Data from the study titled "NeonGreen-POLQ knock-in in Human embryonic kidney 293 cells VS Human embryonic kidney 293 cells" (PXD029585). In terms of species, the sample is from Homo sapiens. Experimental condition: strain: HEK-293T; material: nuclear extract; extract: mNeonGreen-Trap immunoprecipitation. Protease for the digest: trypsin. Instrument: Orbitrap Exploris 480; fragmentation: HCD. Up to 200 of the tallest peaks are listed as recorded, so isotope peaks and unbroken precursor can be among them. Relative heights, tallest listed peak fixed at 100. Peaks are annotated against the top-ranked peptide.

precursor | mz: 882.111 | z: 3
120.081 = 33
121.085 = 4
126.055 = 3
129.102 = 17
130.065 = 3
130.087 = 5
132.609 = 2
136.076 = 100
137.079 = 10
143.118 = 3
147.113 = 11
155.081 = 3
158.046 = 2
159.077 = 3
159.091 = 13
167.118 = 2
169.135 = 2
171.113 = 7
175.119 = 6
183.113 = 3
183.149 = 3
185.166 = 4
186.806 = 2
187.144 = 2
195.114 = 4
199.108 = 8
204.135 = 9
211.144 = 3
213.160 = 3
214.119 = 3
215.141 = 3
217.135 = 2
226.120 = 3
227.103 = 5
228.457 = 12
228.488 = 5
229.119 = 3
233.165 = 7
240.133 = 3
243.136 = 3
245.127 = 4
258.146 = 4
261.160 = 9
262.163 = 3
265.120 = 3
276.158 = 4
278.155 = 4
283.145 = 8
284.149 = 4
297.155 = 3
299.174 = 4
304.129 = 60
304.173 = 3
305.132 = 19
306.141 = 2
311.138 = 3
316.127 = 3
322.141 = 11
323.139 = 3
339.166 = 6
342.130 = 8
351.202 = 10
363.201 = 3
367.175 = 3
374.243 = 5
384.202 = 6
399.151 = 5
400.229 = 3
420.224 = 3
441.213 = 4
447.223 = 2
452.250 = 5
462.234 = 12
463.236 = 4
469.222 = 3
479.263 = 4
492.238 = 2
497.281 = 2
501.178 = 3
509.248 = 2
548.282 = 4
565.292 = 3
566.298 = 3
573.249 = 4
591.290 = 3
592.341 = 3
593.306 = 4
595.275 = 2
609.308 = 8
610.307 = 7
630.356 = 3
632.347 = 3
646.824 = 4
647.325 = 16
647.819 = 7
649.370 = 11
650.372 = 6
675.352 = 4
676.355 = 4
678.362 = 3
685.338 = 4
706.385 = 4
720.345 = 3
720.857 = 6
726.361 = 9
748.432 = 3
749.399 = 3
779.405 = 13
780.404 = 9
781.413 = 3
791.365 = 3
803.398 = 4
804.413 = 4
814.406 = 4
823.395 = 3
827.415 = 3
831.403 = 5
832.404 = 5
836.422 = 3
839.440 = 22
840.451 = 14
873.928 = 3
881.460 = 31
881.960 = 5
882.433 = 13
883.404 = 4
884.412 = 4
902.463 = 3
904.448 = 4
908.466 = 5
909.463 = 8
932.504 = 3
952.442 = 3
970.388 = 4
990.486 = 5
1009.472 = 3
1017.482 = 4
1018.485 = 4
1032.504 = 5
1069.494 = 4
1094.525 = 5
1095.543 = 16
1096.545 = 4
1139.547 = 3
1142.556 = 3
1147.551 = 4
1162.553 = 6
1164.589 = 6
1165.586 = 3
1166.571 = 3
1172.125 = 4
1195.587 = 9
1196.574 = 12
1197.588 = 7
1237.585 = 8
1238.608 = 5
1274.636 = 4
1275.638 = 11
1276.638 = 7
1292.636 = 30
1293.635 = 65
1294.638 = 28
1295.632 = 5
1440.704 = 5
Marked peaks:
- 147.113: y_1
- 204.135: y_2
- 351.202: y_3
- 479.263: y_4
- 240.133: y_4++
- 592.341: y_5
- 649.370: y_6
- 748.432: y_7
- 384.202: b_3
- 497.281: b_4
- 726.361: b_6
- 839.440: b_7
- 420.224: b_7++
- 1237.585: b_11
- 791.365: b_14++
- 1147.551: b_21++
- 129.102: y_1-H2O
- 130.087: y_1-NH3
- 462.234: y_4-NH3
- 632.347: y_6-NH3
- 1162.553: b_10-H2O
- 832.404: b_15-NH3++
- 1018.485: b_19-NH3++
- 120.081: imm(F)
- 121.085: imm(F) iso1
- 463.236: y_4-NH3 iso1
- 650.372: y_6 iso1
Candidates: {"FVHLDNLPEDGLQCVLCVGLQFGK": "fairly high, 90%"}
Modified residues: none
Monoisotopic mass: 2643.3189 Da
Explained intensity: 18%
Cleavages seen: 13 of 23
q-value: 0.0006
Organism: Homo sapiens
Probably co-isolated: GTYFPTWEGLFWEK/2 at m/z 880.92, with b_2 159.077, b_3 322.141, y_6 779.405, y_8 1094.525, y_10 1292.636